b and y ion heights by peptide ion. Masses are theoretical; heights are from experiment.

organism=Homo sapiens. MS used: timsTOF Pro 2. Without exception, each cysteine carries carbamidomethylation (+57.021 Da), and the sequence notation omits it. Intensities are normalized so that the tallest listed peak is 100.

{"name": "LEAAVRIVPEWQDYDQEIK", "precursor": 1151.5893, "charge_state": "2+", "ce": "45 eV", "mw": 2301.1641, "data": {"517.298": [93, "y4"],"753.462": [100, "b7"],"795.388": [44, "y6"],"852.530": [34, "b8"],"1450.649": [10, "y11"],"1507.790": [78, "b13"]}}

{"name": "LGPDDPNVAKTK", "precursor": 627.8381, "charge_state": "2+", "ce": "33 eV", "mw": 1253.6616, "data": {"376.255": [39, "y3"],"383.193": [58, "b4"],"447.293": [80, "y4"],"498.219": [27, "b5"],"757.457": [100, "y7"],"808.384": [45, "b8"],"872.484": [56, "y8"],"987.511": [38, "y9"],"1084.563": [80, "y10"],"1141.585": [38, "y11"]}}

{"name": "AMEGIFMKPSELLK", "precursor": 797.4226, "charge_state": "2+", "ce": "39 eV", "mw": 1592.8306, "data": {"260.197": [76, "y2"],"373.281": [67, "y3"],"389.149": [90, "b4"],"502.233": [39, "b5"],"649.301": [66, "b6"],"686.408": [83, "y6"],"780.342": [35, "b7"],"814.503": [36, "y7"],"908.437": [59, "b8"],"945.544": [41, "y8"],"1092.522": [100, "b10"],"1092.612": [73, "y9"],"1205.696": [36, "y10"],"1221.564": [52, "b11"],"1262.718": [16, "y11"],"1391.760": [59, "y12"],"1447.732": [48, "b13"]}}

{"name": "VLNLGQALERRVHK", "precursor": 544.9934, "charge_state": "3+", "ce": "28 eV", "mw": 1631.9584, "data": {"327.203": [12, "b3"],"412.746": [10, "y6^2"],"504.807": [1, "y8^2"],"568.836": [11, "y9^2"],"597.347": [30, "y10^2"],"653.889": [25, "y11^2"],"695.442": [1, "y5"],"710.910": [100, "y12^2"],"743.934": [10, "b13^2"],"767.452": [21, "y13^2"],"1193.686": [4, "y10"]}}

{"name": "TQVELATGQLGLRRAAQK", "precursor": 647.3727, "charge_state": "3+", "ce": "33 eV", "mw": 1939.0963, "data": {"230.114": [100, "b2"],"329.182": [44, "b3"],"458.225": [4, "b4"],"571.309": [31, "b5"],"599.362": [48, "y11^2"],"642.346": [34, "b6"],"649.886": [44, "y12^2"],"684.386": [58, "b13^2"],"685.405": [56, "y13^2"],"741.947": [93, "y14^2"],"806.468": [83, "y15^2"],"856.002": [66, "y16^2"]}}

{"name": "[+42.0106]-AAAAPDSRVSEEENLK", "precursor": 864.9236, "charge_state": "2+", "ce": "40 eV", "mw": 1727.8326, "data": {"256.129": [100, "b3"],"260.197": [59, "y2"],"327.166": [41, "b4"],"503.282": [34, "y4"],"632.325": [40, "y5"],"761.368": [5, "y6"],"782.379": [40, "b8"],"848.400": [23, "y7"],"881.448": [25, "b9"],"1097.522": [38, "b11"],"1190.601": [11, "y10"],"1305.628": [11, "y11"],"1355.607": [13, "b13"],"1402.681": [43, "y12"],"1469.650": [46, "b14"],"1582.734": [51, "b15"]}}

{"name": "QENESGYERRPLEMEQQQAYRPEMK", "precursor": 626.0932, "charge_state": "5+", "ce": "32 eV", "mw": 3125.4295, "data": {"278.153": [89, "y2"],"412.210": [100, "y6^2"],"447.729": [56, "y7^2"],"511.758": [59, "y8^2"],"575.787": [73, "y9^2"],"588.226": [32, "b5"],"660.350": [44, "y5"],"704.338": [57, "y11^2"],"730.350": [49, "b12^2"],"769.858": [73, "y12^2"],"794.871": [15, "b13^2"],"823.413": [34, "y6"],"834.379": [37, "y13^2"],"860.391": [63, "b14^2"],"894.450": [37, "y7"],"924.913": [53, "b15^2"],"939.448": [23, "y15^2"],"988.942": [39, "b16^2"],"1022.509": [51, "y8"],"1150.567": [16, "y9"]}}

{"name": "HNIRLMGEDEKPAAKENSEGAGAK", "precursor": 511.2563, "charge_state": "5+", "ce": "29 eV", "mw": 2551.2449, "data": {"252.109": [22, "b2"],"261.151": [1, "b4^2"],"275.171": [12, "y3"],"317.693": [11, "b5^2"],"346.208": [15, "y4"],"365.193": [19, "b3"],"383.213": [24, "b6^2"],"403.230": [40, "y5"],"411.724": [12, "b7^2"],"476.245": [22, "b8^2"],"495.746": [18, "y10^2"],"521.294": [14, "b4"],"531.265": [22, "y11^2"],"532.273": [35, "y6"],"533.759": [53, "b9^2"],"566.783": [27, "y12^2"],"598.280": [39, "b10^2"],"615.310": [100, "y13^2"],"619.305": [14, "y7"],"634.378": [17, "b5"],"662.327": [35, "b11^2"],"679.357": [26, "y14^2"],"733.348": [18, "y8"],"746.372": [15, "b13^2"],"765.419": [10, "b6"],"801.392": [7, "y16^2"],"822.440": [22, "b7"],"862.390": [14, "y9"],"894.424": [11, "y18^2"],"910.460": [11, "b16^2"],"951.483": [11, "b8"],"990.485": [11, "y10"],"1061.522": [19, "y11"],"1066.510": [25, "b9"],"1132.559": [15, "y12"],"1195.552": [4, "b10"]}}

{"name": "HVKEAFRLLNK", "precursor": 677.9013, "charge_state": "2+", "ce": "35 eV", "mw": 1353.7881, "data": {"237.135": [85, "b2"],"494.272": [90, "b4"],"565.309": [57, "b5"],"712.378": [45, "b6"],"790.493": [100, "y6"],"861.531": [47, "y7"],"868.479": [95, "b7"],"990.573": [80, "y8"],"1118.668": [75, "y9"],"1208.690": [43, "b10"]}}

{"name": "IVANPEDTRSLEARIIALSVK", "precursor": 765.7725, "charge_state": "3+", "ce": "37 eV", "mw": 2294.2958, "data": {"123.594": [6, "y2^2"],"284.197": [53, "b3"],"398.240": [36, "b4"],"485.824": [82, "y9^2"],"517.334": [80, "y5"],"624.335": [58, "b6"],"739.362": [44, "b7"],"778.978": [18, "y14^2"],"836.491": [38, "y15^2"],"840.410": [29, "b8"],"949.539": [57, "y17^2"],"982.052": [40, "b18^2"],"1006.560": [100, "y18^2"],"1025.568": [70, "b19^2"],"1042.079": [50, "y19^2"],"1075.102": [44, "b20^2"],"1091.613": [61, "y20^2"]}}

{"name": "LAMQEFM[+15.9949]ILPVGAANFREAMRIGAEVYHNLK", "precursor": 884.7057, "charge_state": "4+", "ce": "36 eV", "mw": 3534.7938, "data": {"316.169": [22, "b3"],"444.228": [46, "b4"],"487.259": [100, "y8^2"],"511.299": [95, "y4"],"573.270": [85, "b5"],"720.339": [91, "b6"],"751.401": [41, "y13^2"],"867.374": [69, "b7"],"980.458": [53, "b8"],"1093.542": [25, "b9"],"1417.722": [37, "b13"]}}